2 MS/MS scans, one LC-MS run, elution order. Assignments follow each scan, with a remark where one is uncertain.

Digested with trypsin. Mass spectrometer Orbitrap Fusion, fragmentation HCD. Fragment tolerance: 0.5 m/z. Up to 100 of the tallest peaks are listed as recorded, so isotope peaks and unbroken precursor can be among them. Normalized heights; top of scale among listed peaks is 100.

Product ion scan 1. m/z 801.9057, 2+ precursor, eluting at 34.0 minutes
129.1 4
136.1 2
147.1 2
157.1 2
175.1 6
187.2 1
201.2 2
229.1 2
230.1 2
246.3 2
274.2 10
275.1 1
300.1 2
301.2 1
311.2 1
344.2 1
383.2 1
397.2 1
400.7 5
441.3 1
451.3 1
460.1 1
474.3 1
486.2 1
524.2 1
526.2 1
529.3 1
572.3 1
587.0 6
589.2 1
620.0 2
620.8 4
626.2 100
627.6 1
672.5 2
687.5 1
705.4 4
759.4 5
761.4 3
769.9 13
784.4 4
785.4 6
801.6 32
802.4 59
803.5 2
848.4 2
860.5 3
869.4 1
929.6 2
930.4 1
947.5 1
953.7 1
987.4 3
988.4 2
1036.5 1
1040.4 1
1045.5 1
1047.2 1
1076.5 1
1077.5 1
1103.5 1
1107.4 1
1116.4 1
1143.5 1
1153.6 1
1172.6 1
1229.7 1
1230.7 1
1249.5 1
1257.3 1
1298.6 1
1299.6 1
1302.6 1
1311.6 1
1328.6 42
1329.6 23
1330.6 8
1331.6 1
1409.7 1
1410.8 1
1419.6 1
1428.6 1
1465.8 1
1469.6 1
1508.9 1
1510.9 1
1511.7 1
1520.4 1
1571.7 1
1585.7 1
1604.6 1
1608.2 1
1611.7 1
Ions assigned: no assignments
Call: no reliable match

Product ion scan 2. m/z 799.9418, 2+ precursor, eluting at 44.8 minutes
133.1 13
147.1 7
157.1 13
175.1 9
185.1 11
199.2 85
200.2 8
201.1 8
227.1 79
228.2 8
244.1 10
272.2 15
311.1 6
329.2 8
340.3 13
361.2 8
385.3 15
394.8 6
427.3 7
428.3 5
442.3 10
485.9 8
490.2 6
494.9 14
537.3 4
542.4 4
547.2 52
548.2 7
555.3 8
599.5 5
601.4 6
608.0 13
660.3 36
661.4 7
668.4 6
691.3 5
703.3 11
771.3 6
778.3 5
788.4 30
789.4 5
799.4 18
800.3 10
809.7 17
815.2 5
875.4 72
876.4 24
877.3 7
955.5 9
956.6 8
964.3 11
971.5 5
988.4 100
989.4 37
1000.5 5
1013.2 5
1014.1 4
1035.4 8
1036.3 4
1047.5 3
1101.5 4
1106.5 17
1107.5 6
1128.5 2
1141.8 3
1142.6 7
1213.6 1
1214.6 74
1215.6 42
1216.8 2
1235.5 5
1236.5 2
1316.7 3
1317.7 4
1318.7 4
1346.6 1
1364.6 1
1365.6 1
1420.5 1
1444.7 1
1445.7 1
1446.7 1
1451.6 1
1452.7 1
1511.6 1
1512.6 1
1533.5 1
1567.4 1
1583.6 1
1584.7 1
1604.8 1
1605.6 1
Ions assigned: no assignments
Call: no confident match